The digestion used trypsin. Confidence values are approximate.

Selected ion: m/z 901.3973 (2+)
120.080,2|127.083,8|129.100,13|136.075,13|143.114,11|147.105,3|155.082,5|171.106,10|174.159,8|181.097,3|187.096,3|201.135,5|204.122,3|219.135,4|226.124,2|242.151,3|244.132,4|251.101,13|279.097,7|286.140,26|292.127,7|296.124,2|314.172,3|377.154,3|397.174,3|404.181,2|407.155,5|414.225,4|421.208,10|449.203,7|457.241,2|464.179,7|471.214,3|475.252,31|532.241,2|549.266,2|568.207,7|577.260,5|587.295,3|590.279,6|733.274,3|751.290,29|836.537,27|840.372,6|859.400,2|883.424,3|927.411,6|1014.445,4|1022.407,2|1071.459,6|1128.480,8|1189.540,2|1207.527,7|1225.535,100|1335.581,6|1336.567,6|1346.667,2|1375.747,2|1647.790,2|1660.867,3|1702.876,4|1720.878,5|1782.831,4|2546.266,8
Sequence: GIDYQPGGSSSYDPSSGK (confidence 0.99)
PTMs: none; Chemical formula: C76H112N20O31; Theoretical neutral mass: 1800.7802 Da; Error: -0.1 ppm; Cleavages seen: 10 of 17; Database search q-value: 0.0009; Neutral mass: 1800.780 Da
Labelled peaks: 475.252 -> y5; 590.279 -> y6; 840.372 -> y8; 927.411 -> y9; 1014.445 -> y10; 1071.459 -> y11; 1128.480 -> y12; 1225.535 -> y13; 286.140 -> b3; 449.203 -> b4; 577.260 -> b5; 457.241 -> y5-H2O; 1207.527 -> y13-H2O; 1335.581 -> y14-H2O; 1336.567 -> y14-NH3; 421.208 -> a4; 549.266 -> a5; 155.082 -> int(PG); 251.101 -> int(SY); 279.097 -> int(DY); 292.127 -> int(YQ); 407.155 -> int(DYQ); 136.075 -> imm. Y